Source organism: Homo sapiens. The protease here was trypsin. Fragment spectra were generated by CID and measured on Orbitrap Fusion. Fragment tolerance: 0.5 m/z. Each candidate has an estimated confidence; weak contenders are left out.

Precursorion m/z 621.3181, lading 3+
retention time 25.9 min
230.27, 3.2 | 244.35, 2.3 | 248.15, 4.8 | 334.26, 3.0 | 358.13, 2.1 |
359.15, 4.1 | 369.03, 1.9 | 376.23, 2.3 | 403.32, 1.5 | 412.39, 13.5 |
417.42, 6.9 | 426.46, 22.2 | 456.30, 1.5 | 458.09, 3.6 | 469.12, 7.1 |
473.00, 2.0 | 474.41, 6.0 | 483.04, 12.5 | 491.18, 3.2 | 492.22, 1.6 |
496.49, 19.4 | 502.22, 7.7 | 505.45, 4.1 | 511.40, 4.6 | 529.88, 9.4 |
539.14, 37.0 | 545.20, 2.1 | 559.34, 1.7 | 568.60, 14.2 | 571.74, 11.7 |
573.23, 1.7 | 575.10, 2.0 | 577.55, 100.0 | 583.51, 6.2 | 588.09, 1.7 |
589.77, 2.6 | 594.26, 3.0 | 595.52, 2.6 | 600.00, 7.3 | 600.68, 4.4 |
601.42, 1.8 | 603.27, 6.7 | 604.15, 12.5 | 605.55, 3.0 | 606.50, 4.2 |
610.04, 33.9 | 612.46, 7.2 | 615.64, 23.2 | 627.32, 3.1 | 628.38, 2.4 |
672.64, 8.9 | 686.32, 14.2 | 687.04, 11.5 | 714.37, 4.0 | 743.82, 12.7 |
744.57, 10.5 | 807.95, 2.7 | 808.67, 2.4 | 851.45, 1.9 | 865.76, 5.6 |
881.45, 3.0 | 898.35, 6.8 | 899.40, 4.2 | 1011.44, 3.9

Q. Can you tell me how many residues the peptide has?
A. Peptide length = 14 residues.

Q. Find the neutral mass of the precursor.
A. The neutral mass is 1860.932 Da, from (m/z − 1.00728) × 3.

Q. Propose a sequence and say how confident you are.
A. [TMT6plex]-NIK[Acetyl]SHLGNVHDQDN
How sure: 99%

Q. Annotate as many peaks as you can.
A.
ion	m/z
y2+ +DN	248.15
y3+ +Q	376.23
y4+ +D	491.18
y8+	898.35
y9+ +L	1011.44
b3+ +[TMT6plex]-NIK[Acetyl]	627.32
b4+ +S	714.37
b5+ +H	851.45
b5++	426.46
b6++ +L	483.04
b7++ +G	511.40
b8++ +N	568.60
b10++ +VH	686.32
b11++ +D	743.82
b11+++	496.49
b12++ +Q	807.95
b12+++	539.14
b13+++ +D	577.55
y3-NH3+	359.15
b9+++ or y7-H2O++	412.39
parent-H2O+++	615.64
y8+ M+1	899.40

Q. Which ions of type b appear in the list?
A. b3, b4, b5, b6, b7, b8, b10, b11, b12 and b13.

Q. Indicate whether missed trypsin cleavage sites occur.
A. None present.